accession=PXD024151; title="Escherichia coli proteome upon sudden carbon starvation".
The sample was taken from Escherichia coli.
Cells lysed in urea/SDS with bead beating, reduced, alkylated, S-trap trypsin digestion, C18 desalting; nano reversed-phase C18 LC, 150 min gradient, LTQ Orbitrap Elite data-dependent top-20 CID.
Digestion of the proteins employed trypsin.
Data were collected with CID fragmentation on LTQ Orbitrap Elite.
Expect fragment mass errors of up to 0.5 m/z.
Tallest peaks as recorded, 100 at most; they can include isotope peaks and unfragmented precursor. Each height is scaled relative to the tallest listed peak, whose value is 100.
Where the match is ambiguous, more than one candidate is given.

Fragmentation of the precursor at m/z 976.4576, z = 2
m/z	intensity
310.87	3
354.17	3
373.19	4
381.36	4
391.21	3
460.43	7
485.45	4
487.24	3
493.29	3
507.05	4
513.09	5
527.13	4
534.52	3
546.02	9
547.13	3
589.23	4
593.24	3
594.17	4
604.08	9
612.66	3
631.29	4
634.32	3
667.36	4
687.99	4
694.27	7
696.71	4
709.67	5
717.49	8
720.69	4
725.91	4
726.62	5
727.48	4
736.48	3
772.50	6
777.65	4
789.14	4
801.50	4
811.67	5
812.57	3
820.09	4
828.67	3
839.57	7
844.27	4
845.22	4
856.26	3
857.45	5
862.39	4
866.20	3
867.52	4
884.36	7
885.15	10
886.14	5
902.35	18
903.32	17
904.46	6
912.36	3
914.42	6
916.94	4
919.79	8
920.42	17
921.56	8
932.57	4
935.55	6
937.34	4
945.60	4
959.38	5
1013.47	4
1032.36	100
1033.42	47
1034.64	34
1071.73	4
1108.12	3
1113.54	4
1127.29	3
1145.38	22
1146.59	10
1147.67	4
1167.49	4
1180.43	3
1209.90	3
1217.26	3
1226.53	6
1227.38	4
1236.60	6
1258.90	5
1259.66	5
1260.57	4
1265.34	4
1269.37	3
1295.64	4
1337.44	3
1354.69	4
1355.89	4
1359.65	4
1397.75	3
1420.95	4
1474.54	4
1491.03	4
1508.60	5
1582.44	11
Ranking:
* M[Oxidation]ENDSTLLPSMLC[Carbamidomethyl]APTR (0.99)
PTMs: oxidation on M1 and carbamidomethylation on C13; Chemical formula: C79H134N22O29S3; Monoisotopic mass: 1950.8849 Da; Error: +8.1 ppm; Explained intensity: 38%; Bond coverage: 9 of 16; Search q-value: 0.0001; Source protein: Uncharacterized chaperone protein YegD (yegD, P36928); Location: 27-43; Order taken from the database: M1-N3, D4-S5, S10-M11, A14-R17
Interpreted peaks: {"1032.36": "y9", "1033.42": "y9 iso1", "1145.38": "y10", "902.35": "b8-H2O", "920.42": "b8", "604.08": "y5", "717.49": "y6", "921.56": "b8 iso1", "694.27": "b6", "935.55": "y8", "1508.60": "b13", "1359.65": "y12", "391.21": "b3", "593.24": "b5"}